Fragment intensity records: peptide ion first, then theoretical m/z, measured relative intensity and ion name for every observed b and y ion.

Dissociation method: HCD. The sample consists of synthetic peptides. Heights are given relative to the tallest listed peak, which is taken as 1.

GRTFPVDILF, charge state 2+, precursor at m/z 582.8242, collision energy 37
773.394	1.000 [b7]
886.478	0.160 [b8]
166.086	0.080 [y1]
279.170	0.060 [y2]
462.246	0.060 [b4]
280.153	0.050 [b5++]
658.367	0.030 [b6]
387.201	0.020 [b7++]
999.562	0.020 [b9]

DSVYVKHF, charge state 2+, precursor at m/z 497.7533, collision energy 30
166.086	1.000 [y1]
693.372	0.870 [y5]
303.145	0.670 [y2]
203.066	0.330 [b2]
396.724	0.330 [y6++]
530.309	0.280 [y4]
431.240	0.240 [y3]
792.440	0.200 [y6]
440.240	0.170 [y7++]
302.135	0.130 [b3]
347.190	0.130 [y5++]
415.214	0.100 [b7++]
465.198	0.050 [b4]

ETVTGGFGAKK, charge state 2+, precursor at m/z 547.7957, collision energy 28
765.425	1.000 [y8]
664.378	0.770 [y7]
864.494	0.350 [y9]
383.216	0.310 [y8++]
432.751	0.310 [y9++]
231.098	0.290 [b2]
607.356	0.180 [y6]
483.274	0.170 [y10++]
147.113	0.110 [y1]
403.266	0.110 [y4]
275.208	0.080 [y2]
330.166	0.070 [b3]
550.335	0.070 [y5]
431.214	0.050 [b4]
346.245	0.030 [y3]
332.692	0.020 [y7++]
948.479	0.020 [b10]
965.541	0.020 [y10]

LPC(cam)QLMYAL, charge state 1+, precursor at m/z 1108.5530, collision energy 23
977.458	1.000 [b8]
906.421	0.820 [b7]
743.358	0.600 [b6]
612.317	0.390 [b5]
499.233	0.240 [b4]
995.469	0.120 [y8]
898.416	0.050 [y7]
371.175	0.030 [b3]
738.385	0.030 [y6]

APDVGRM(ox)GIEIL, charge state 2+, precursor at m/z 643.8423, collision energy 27
521.753	1.000 [b10++]
578.295	0.460 [b11++]
1042.499	0.430 [b10]
608.324	0.260 [y11++]
245.186	0.190 [y2]
913.456	0.150 [b9]
904.492	0.140 [y8]
284.124	0.130 [b3]
1118.587	0.100 [y10]
132.102	0.070 [y1]
383.193	0.070 [b4]
457.232	0.070 [b9++]
169.097	0.060 [b2]
1003.560	0.060 [y9]
1155.583	0.050 [b11]
374.229	0.030 [y3]
596.315	0.030 [b6]
743.350	0.020 [b7]
800.372	0.020 [b8]

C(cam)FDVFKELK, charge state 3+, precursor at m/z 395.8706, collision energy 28
439.753	1.000 [y7++]
664.403	0.730 [y5]
147.113	0.600 [y1]
423.133	0.540 [b3]
517.334	0.540 [y4]
260.197	0.510 [y2]
513.287	0.490 [y8++]
382.239	0.340 [y6++]
878.498	0.320 [y7]
389.239	0.310 [y3]
522.202	0.280 [b4]

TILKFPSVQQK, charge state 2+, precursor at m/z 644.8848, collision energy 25
686.383	1.000 [y6]
833.452	0.870 [y7]
537.819	0.701 [y9++]
215.139	0.571 [b2]
603.386	0.416 [b5]
961.547	0.312 [y8]
1074.631	0.286 [y9]
328.223	0.234 [b3]
481.277	0.208 [y8++]
456.318	0.143 [b4]
147.113	0.104 [y1]
275.171	0.091 [y2]
1014.598	0.078 [b9]
403.230	0.065 [y3]
886.540	0.065 [b8]
1142.657	0.052 [b10]
589.330	0.039 [y5]
594.361	0.039 [y10++]
571.832	0.026 [b10++]
502.298	0.013 [y4]
507.803	0.013 [b9++]
700.439	0.013 [b6]

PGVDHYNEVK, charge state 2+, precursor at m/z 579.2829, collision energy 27
912.385	1.000 [b8]
246.181	0.820 [y2]
1011.453	0.730 [b9]
369.177	0.680 [b4]
789.389	0.670 [y6]
147.113	0.620 [y1]
530.757	0.620 [y9++]
506.236	0.600 [b5]
904.416	0.540 [y7]
456.696	0.530 [b8++]
155.081	0.520 [b2]
502.246	0.270 [y8++]
1060.506	0.270 [y9]
254.150	0.240 [b3]
669.299	0.240 [b6]
652.330	0.200 [y5]
452.712	0.090 [y7++]
489.267	0.090 [y4]
783.342	0.080 [b7]
1003.484	0.080 [y8]

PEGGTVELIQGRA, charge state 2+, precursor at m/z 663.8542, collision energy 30
1100.606	1.000 [y11]
227.103	0.640 [b2]
786.447	0.580 [y7]
1229.648	0.360 [y12]
885.515	0.340 [y8]
657.404	0.330 [y6]
431.236	0.310 [y4]
544.320	0.290 [y5]
284.124	0.200 [b3]
303.178	0.180 [y3]
442.193	0.140 [b5]
986.563	0.140 [y9]
341.146	0.130 [b4]
1043.584	0.130 [y10]
619.330	0.090 [b12++]
670.304	0.090 [b7]
783.388	0.080 [b8]
541.262	0.070 [b6]
896.472	0.050 [b9]
1024.531	0.030 [b10]
246.156	0.020 [y2]
615.328	0.020 [y12++]

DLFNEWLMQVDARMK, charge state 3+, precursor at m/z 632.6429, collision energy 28
834.405	1.000 [y13++]
760.871	0.510 [y12++]
229.118	0.240 [b2]
639.328	0.190 [y10++]
703.850	0.180 [y11++]
978.486	0.110 [y8]
847.445	0.080 [y7]
546.289	0.070 [y9++]
620.318	0.070 [y5]
719.387	0.070 [y6]
1091.570	0.070 [y9]
489.747	0.060 [y8++]
505.292	0.060 [y4]
376.187	0.040 [b3]
147.113	0.030 [y1]
278.153	0.020 [y2]
619.272	0.020 [b5]
1277.649	0.020 [y10]
434.254	0.010 [y3]